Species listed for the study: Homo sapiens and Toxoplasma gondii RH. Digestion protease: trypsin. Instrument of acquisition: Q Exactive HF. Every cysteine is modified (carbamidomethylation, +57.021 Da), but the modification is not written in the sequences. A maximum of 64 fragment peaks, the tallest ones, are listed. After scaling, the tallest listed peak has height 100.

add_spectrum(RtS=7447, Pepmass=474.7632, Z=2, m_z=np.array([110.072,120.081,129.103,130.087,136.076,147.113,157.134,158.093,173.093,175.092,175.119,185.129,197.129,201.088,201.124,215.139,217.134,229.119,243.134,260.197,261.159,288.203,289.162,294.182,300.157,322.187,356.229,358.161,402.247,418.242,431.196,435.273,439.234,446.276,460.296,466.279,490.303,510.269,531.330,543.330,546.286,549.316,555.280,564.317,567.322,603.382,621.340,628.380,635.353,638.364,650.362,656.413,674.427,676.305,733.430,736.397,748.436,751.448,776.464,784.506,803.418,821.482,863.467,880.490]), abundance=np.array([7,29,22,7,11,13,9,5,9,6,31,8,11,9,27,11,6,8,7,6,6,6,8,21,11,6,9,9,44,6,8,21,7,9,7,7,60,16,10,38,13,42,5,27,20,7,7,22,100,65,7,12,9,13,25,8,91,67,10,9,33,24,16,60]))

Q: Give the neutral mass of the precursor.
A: Neutral mass = 2 × (m/z − 1.00728) = 947.512 Da.

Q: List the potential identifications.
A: AEIAELFR
Assignment confidence: 99%

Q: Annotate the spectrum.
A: immonium F = 120.081; y1-NH3 = 158.093; a2 = 173.093; y1 = 175.119; b2 = 201.088; y2 = 322.187; y3-NH3 = 418.242; y3 = 435.273; y4 = 564.317; y5 = 635.353; y6 = 748.436
Further peaks fit a co-eluting peptide: MALDIEIATYRK/3 at m/z 475.26, with y1 = 147.113; b4 = 431.196; y3 = 466.279; y5 = 638.364; y6 = 751.448; y7 = 880.490